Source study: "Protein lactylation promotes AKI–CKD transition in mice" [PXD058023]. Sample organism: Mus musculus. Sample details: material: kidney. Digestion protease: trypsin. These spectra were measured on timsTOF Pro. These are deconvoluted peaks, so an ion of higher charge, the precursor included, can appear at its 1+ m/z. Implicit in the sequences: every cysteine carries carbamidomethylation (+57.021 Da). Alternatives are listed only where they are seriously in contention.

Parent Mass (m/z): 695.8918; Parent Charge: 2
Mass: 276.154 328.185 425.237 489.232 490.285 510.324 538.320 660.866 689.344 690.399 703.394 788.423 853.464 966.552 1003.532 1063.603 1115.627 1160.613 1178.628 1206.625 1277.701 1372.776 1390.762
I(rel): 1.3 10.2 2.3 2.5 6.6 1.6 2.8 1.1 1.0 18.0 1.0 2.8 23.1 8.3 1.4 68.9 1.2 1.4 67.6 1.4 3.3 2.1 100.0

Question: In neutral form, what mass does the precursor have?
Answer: Using (m/z − 1.00728) × 2, the mass is 1389.769 Da.

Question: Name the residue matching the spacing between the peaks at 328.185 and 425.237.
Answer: The distance between the peaks is 97.052, which fits the residue mass of proline (P), 97.053.

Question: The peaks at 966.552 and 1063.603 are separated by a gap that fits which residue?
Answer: The match is proline (P): gap 97.051, residue mass 97.053.

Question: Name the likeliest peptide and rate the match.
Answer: LVDPLYSIK(hib)EK, 0.90

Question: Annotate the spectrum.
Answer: 276.154 is y2 +EK | 490.285 is y3 +K(hib) | 690.399 is y5 +SI | 853.464 is y6 +Y | 966.552 is y7 +L | 1063.603 is y8 +P | 1178.628 is y9 +D | 1277.701 is y10 +V | 328.185 is b3 +LVD | 425.237 is b4 +P | 538.320 is b5 +L | 788.423 is b7 +YS | 1115.627 is b9 +IK(hib) | 1160.613 is y9-H2O | 510.324 is a5 | 489.232 is int. DPLY

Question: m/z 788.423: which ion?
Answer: The identity of the m/z 788.423 peak is b7: the first 7 residues (LVDPLYS), charge 1+.

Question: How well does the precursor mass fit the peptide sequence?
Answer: A theoretical m/z of 695.8950 puts the error at -4.7 ppm.

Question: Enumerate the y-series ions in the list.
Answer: y2, y3, y5, y6, y7, y8, y9 and y10.

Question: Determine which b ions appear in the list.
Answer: b3, b4, b5, b7 and b9.